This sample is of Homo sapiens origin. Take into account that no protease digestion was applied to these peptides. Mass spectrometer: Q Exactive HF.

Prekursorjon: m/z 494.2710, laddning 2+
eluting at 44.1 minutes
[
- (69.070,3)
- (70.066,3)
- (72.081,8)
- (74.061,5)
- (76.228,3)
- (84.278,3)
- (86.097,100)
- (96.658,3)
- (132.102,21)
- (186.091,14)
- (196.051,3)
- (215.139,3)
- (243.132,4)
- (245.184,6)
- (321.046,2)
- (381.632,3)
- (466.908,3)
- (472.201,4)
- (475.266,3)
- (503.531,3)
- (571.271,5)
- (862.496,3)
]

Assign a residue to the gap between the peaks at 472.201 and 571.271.
Between the peaks lies a gap of 99.070, matching valine (V), for which the residue mass is 99.068.

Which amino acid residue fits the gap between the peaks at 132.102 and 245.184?
Taking the difference yields 113.082, in agreement with leucine or isoleucine (L/I), residue mass 113.084.

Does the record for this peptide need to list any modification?
None.

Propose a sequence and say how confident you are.
IENDVATIL
Confidence: secure

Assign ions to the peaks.
Imm-V (72.081), Imm-T (74.061), Imm-L/I (86.097), y1 (132.102), a2 (215.139), b2 (243.132), y2 (245.184), b4 (472.201), b5 (571.271)

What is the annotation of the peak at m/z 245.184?
m/z 245.184 is assigned as y2, that is, the last 2 residues (IL), charge 1+.

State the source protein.
Actin-binding protein WASF1 (WASF1, Q92558), residues 527 to 535.

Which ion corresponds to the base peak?
mz=86.097; ion=Imm-L/I; description=the immonium ion of leucine or isoleucine

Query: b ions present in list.
b2, b4 and b5.